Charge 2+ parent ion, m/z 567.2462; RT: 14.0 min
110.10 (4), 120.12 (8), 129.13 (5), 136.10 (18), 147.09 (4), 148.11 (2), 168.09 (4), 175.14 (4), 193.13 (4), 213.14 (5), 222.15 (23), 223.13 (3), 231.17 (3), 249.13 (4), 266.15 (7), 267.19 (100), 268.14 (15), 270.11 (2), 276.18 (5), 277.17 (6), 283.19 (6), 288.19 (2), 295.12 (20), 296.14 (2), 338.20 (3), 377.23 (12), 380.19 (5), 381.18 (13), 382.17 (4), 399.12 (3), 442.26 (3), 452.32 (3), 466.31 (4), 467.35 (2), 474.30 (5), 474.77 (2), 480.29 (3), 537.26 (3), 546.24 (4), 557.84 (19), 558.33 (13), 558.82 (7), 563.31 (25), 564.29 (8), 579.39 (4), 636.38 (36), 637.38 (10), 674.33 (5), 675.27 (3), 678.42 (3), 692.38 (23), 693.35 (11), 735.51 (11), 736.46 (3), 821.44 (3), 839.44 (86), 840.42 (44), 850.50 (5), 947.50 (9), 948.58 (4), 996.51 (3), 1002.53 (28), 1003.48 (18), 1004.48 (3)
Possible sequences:
  MYFEGETEK [99%]
PTMs: none
Molecular formula: C50H72N10O18S
Calculated monoisotopic mass: 1132.4747 Da
Backbone bonds with an ion: 7 of 8
Species: Nitrosopumilus maritimus
Measured neutral mass: 1132.478 Da
Stretches of unproven order: G5-E6
Annotated peaks: 267.19 is a(2) | 839.44 is y(7) | 840.42 is y(7) M+1 | 1002.53 is y(8) | 563.31 is y(5) | 692.38 is y(6) | 295.12 is b(2) | 136.10 is Imm-Y | 1003.48 is y(8) M+1 | 558.33 is prec-H2O^2 | 377.23 is y(3) | 693.35 is y(6) M+1 | 120.12 is Imm-F | 564.29 is y(5) M+1 | 277.17 is b(2)-H2O | 674.33 is y(6)-H2O | 129.13 is y(1)-H2O | 276.18 is y(2) | 546.24 is y(5)-NH3 | 147.09 is y(1) | 821.44 is y(7)-H2O | 442.26 is b(3)

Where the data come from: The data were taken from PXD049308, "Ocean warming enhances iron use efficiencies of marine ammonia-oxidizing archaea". Taxon: Nitrosopumilus maritimus SCM1. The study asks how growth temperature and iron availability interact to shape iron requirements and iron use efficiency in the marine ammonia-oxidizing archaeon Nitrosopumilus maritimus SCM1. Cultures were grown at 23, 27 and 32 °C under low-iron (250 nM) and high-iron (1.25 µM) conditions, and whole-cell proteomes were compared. Peptides were generated by digestion with trypsin. For these measurements the instrument was Orbitrap Fusion. Fragment m/z values are accurate only to about 0.5.